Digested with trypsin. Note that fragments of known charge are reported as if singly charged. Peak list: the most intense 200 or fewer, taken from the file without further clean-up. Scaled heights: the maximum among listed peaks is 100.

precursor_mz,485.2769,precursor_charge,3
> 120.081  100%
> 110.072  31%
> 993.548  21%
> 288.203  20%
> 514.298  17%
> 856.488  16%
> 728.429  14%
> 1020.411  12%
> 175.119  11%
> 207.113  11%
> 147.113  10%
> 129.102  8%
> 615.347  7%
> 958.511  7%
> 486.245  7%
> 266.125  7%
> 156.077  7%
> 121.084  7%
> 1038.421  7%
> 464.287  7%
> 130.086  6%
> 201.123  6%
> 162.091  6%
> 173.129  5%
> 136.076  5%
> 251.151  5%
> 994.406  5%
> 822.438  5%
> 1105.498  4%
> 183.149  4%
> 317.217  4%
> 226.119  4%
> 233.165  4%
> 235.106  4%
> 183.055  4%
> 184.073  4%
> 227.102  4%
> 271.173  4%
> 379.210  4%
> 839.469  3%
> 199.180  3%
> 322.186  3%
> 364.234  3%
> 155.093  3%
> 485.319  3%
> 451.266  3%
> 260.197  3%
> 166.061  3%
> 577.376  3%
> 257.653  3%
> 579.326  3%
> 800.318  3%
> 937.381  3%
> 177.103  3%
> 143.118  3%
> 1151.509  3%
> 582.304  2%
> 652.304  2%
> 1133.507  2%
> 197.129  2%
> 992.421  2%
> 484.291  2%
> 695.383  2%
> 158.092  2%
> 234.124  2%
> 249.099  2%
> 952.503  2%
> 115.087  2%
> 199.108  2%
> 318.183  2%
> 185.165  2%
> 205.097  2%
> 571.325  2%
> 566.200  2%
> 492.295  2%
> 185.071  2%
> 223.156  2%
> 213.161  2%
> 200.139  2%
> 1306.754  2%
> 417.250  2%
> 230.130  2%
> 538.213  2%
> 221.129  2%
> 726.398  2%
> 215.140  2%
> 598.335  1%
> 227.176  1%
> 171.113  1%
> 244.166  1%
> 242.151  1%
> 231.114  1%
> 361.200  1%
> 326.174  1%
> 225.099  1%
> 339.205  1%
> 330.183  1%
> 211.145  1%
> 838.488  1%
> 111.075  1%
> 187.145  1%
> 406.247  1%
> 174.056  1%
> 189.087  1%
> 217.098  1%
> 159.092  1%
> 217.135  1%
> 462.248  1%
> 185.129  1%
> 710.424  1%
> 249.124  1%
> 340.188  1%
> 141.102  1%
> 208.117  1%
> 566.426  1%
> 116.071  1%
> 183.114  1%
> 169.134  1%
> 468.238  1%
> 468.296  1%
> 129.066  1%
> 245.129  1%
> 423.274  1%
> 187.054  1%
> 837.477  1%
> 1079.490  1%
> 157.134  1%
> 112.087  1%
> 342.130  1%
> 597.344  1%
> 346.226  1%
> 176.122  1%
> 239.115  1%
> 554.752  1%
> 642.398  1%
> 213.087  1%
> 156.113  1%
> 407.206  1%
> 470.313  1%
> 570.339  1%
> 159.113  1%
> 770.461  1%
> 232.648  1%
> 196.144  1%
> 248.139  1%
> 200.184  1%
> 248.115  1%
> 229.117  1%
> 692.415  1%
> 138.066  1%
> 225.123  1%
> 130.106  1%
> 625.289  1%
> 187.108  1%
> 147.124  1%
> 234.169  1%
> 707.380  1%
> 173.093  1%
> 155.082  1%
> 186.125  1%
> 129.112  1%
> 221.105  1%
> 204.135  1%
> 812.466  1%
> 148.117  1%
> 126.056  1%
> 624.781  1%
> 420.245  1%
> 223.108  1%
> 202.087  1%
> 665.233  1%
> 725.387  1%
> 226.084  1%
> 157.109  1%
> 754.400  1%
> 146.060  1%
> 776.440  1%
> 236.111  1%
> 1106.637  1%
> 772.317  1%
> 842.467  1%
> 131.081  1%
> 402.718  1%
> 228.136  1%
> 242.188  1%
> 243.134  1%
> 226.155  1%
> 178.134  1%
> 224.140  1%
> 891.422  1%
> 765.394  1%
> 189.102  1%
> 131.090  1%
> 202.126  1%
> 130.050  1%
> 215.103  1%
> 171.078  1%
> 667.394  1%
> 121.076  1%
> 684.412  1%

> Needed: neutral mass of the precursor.
1452.809 Da. Working: subtract the proton mass 1.00728 from the m/z, then multiply by 3.

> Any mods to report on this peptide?
Nope.

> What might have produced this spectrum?
FSLIHQLTPEIR, probability 99%

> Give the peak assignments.
110.072 → imm. H
111.075 → imm. H isotope
112.087 → imm. R-NH3
120.081 → imm. F
121.084 → imm. F isotope
129.112 → imm. R
157.109 → y1-H2O
158.092 → y1-NH3
171.113 → internal TP-CO
173.129 → internal SL-CO
175.119 → y1
176.122 → y1 isotope
183.114 → internal SL-H2O
187.145 → internal LT-CO
197.129 → internal LT-H2O
199.108 → internal TP
199.180 → internal LI-CO
200.184 → internal LI-CO isotope
201.123 → internal SL
202.126 → internal SL isotope
207.113 → a2
208.117 → a2 isotope
215.140 → internal LT
217.098 → b2-H2O
223.156 → internal IH-CO
225.123 → internal EI-H2O
227.102 → internal PE
227.176 → internal LI
235.106 → b2
236.111 → b2 isotope
242.151 → internal QL
243.134 → internal EI
251.151 → internal IH
257.653 → y4++
266.125 → internal HQ
271.173 → y2-NH3
288.203 → y2
330.183 → b3-H2O
340.188 → internal PEI
364.234 → internal LIH
379.210 → internal IHQ
417.250 → y3
420.245 → b7++
451.266 → internal SLIH
462.248 → b8-NH3++
492.295 → internal LIHQ
514.298 → y4
570.339 → a5
598.335 → b5
615.347 → y5
710.424 → y6-H2O
726.398 → b6
728.429 → y6
856.488 → y7
993.548 → y8
1106.637 → y9
1306.754 → y11

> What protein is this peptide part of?
Mitochondrial import receptor subunit TOM40 homolog 1 (LOC118280699, A0A2H1WBQ1, Spodoptera frugiperda), residues 113 to 124; the same sequence is also encoded elsewhere (other genes: 1).